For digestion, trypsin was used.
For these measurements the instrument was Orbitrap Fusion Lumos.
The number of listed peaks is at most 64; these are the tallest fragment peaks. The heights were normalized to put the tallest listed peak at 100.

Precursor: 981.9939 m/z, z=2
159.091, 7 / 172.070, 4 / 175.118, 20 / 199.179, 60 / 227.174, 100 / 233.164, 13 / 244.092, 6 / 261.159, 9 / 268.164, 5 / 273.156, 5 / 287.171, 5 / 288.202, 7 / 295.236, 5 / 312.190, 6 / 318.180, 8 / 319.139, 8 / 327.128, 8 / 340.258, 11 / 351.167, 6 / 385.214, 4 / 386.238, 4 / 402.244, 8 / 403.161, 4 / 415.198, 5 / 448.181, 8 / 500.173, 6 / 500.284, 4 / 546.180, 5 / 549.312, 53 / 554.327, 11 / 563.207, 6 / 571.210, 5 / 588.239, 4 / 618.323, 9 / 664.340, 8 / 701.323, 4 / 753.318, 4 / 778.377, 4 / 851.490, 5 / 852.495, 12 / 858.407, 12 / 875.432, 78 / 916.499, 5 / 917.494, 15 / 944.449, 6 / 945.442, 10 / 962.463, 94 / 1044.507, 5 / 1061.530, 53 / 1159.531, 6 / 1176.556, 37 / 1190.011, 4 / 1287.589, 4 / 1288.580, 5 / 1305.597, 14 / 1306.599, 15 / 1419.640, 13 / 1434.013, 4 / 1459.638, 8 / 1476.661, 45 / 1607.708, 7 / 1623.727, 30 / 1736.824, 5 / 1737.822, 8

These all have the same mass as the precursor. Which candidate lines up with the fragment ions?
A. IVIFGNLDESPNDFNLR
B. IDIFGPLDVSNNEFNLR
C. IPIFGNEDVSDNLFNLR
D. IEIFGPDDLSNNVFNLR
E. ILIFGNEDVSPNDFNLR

E
Count of matched b and y ions: 8 for A, 4 for B, 4 for C, 4 for D and 17 for E.

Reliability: 99%
Peak assignments: 172.07 [int(GN)] | 175.12 [y(1)] | 199.18 [a(2)] | 227.17 [b(2)] | 233.16 [int(IF-CO)] | 244.09 [int(NE)] | 261.16 [int(IF)] | 288.20 [y(2)] | 318.18 [int(IFG)] | 319.14 [int(FGN)] | 327.13 [int(PND)] | 340.26 [b(3)] | 385.21 [y(3)-NH3] | 402.24 [y(3)] | 448.18 [int(FGNE)] | 549.31 [y(4)] | 588.24 [int(PNDFN)] | 664.34 [y(5)] | 701.32 [y(12)-H2O++] | 778.38 [y(6)] | 858.41 [y(7)-NH3] | 875.43 [y(7)] | 944.45 [y(8)-H2O] | 945.44 [y(8)-NH3] | 962.46 [y(8)] | 1044.51 [y(9)-NH3] | 1061.53 [y(9)] | 1159.53 [y(10)-NH3] | 1176.56 [y(10)] | 1287.59 [y(11)-H2O] | 1288.58 [y(11)-NH3] | 1305.60 [y(11)] | 1306.60 [y(11) 13C] | 1419.64 [y(12)] | 1459.64 [y(13)-NH3] | 1476.66 [y(13)] | 1623.73 [y(14)] | 1736.82 [y(15)] | 1737.82 [y(15) 13C]